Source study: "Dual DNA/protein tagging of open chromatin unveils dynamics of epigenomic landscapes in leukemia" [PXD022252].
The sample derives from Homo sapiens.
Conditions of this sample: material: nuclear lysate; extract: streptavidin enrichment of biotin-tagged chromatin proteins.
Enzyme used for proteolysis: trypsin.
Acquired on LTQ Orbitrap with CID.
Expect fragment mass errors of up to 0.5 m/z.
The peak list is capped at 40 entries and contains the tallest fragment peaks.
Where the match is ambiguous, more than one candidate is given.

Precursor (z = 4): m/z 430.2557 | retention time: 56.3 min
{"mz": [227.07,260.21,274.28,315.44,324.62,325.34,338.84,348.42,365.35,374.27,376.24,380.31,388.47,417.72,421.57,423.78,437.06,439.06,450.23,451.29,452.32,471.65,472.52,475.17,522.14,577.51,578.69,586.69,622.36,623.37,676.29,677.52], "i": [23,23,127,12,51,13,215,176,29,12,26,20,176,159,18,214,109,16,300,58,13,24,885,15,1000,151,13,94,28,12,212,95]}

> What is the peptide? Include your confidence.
{"[+229.1629]-GYPEVALHFVK[+229.1629]": "99%"}

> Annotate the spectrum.
274.28 = b3++, 338.84 = b4++, 348.42 = y7+++, 376.24 = y1+, 388.47 = b5++, 423.78 = b6++ or y9+++, 437.06 = y5++, 450.23 = b2+, 451.29 = b2+ isotope, 472.52 = y6++, 522.14 = y7++, 577.51 = y8-H2O++, 586.69 = y8++, 676.29 = b4+

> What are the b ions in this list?
b2, b3, b4 and b5.

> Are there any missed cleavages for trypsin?
Zero.

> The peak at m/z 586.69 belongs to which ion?
The m/z 586.69 peak is y8++, meaning the last 8 residues (EVALHFVK), charge 2+.

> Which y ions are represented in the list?
y1, y5, y6, y7 and y8.